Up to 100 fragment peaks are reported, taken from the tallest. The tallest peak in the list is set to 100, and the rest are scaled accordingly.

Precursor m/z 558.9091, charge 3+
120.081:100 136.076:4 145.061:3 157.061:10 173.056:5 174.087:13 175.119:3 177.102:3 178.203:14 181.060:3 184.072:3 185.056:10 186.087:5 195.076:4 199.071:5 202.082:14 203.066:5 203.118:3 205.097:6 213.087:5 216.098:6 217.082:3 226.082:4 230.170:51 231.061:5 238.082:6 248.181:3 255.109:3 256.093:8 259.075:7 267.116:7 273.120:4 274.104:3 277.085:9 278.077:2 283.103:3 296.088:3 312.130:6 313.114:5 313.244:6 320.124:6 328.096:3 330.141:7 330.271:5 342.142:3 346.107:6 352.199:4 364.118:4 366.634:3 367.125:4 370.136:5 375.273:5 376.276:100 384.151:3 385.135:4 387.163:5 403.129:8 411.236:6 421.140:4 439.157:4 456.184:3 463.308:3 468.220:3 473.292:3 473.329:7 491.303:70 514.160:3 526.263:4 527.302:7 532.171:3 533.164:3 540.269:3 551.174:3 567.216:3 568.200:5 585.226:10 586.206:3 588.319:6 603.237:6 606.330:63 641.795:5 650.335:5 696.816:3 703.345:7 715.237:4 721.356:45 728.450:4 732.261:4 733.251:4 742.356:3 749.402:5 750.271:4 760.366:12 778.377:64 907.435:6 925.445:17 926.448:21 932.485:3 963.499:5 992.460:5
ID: NSQGSEM[+15.9949]FGDDDK[+229.1629]
Posterior probability: 99%
Elemental formula: C64[13C]4H104N17[15N]O29S; Calculated monoisotopic mass: 1673.7042 Da; Error: +0.8 ppm; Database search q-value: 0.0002; Source protein: Desmoplakin (Dsp, E9Q557); Location: 605-617; Observed mass: 1673.705 Da; Stretches of unproven order: N1-S2, S5-E6
Assigned peaks: 376.276 y1 +K[+229.1629], 491.303 y2 +D, 606.330 y3 +D, 721.356 y4 +D, 778.377 y5 +G, 925.445 y6 +F, 202.082 b2 +NS, 330.141 b3 +Q, 387.163 b4 +G, 603.237 b6 +SE, 750.271 b7 +M[+15.9949], 473.292 y2-H2O, 588.319 y3-H2O, 703.345 y4-H2O, 760.366 y5-H2O, 907.435 y6-H2O, 184.072 b2-H2O, 185.056 b2-NH3, 312.130 b3-H2O, 313.114 b3-NH3, 370.136 b4-NH3, 456.184 b5-H2O, 585.226 b6-H2O, 586.206 b6-NH3, 732.261 b7-H2O, 733.251 b7-NH3, 174.087 a2, 145.061 int GS, 173.056 int GD, 177.102 int FG-CO, 186.087 int QG, 199.071 int SE-H2O, 203.066 int DD-CO, 205.097 int FG, 216.098 int SQ, 217.082 int SE, 231.061 int DD, 255.109 int SQG-H2O, 256.093 int GSE-H2O, 259.075 int EM[+15.9949]-H2O, 273.120 int SQG, 274.104 int GSE, 277.085 int EM[+15.9949], 320.124 int FGD, 346.107 int SEM[+15.9949]-H2O, 364.118 int SEM[+15.9949], 421.140 int GSEM[+15.9949], 120.081 imm(F), 230.170 intact tag

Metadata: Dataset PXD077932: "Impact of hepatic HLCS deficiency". The analysed material came from Mus musculus. Conditions of this sample: run type: fraction series; material: liver; genotype: Hlcs floxed; time: 24 h fasted; tmt mix: eGFP-injected control and iCre-injected Hlcs liver knockout; fraction: 10. Digestion protease: trypsin. The instrument was Orbitrap Fusion Lumos, and the fragmentation method was HCD.